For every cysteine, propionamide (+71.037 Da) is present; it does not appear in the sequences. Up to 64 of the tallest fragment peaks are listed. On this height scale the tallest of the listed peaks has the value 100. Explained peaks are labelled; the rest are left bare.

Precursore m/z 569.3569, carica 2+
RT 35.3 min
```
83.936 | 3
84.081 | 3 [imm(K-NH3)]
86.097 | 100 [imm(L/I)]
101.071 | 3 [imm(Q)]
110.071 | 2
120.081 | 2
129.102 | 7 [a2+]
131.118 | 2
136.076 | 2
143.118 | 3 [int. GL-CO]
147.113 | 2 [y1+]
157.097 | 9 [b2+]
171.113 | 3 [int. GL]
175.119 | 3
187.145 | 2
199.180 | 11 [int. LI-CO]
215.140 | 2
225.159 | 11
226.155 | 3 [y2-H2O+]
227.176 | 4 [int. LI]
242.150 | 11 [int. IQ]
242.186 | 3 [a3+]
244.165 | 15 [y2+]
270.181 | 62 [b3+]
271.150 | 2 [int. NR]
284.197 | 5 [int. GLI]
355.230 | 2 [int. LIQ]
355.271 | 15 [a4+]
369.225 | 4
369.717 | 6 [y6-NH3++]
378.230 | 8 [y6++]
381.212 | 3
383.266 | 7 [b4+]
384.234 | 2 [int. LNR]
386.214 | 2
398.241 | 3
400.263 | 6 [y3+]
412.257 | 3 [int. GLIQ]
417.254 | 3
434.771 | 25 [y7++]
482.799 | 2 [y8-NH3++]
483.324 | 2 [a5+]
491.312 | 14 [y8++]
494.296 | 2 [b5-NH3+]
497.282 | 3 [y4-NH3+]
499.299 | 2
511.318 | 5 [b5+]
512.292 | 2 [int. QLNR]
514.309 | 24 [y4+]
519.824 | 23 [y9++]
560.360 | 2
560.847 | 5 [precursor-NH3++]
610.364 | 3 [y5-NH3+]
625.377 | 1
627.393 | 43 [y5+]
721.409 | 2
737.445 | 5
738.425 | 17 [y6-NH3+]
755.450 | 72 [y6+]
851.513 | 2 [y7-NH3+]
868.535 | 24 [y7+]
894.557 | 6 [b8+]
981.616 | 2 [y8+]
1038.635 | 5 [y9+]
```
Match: VGLIQLNRPK
Confidence: very strong
Mods: none
Formula: C51H92N16O13
Calculated monoisotopic mass: 1136.7030 Da
Error: -3.3 ppm
Share of listed intensity explained: 91%
Specificity: one end was not made by the enzyme

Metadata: organism=Bos taurus. Conditions of this sample: strain: German Holstein; material: kidney cortex and medulla; medium: total mixed ration, 15% crude protein. Enzyme used for proteolysis: trypsin. Note that the instrument was Q Exactive HF.